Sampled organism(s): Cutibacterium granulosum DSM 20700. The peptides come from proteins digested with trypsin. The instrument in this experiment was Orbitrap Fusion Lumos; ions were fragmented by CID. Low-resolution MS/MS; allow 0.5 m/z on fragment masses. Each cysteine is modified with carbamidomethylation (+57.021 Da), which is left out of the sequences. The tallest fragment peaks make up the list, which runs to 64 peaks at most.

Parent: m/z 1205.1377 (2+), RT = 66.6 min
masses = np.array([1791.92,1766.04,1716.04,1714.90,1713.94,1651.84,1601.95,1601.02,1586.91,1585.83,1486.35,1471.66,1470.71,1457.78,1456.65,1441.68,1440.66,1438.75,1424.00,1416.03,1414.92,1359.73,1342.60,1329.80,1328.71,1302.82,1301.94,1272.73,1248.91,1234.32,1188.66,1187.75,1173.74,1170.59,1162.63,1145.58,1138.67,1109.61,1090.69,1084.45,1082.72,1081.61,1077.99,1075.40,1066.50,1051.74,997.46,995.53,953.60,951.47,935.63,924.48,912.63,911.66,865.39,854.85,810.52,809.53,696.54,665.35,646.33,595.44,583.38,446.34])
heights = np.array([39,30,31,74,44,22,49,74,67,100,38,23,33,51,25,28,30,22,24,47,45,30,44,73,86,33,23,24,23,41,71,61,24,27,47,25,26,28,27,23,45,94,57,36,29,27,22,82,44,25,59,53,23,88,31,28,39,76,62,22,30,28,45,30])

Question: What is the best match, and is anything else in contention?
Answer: VGIAEILKEQGYIADYTVSDPK, near certain

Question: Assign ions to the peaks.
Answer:
446.34	y(4)+
646.33	y(6)+
809.53	y(7)+
924.48	y(8)+
995.53	y(9)+
1328.71	y(12)+
1456.65	y(13)+
1585.83	y(14)+
1713.94	y(15)+
583.38	b(6)+
696.54	b(7)+
953.60	b(9)+
1081.61	b(10)+
1138.67	b(11)+
1301.94	b(12)+
1414.92	b(13)+
1601.02	b(15)+
1090.69	y(10)-H2O+
1438.75	y(13)-H2O+
935.63	b(9)-H2O+
810.52	y(7)+ isotope
1082.72	b(10)+ isotope
1329.80	y(12)+ isotope
1416.03	b(13)+ isotope
1586.91	y(14)+ isotope
1601.95	b(15)+ isotope

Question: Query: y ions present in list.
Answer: y4, y6, y7, y8, y9, y12, y13, y14 and y15.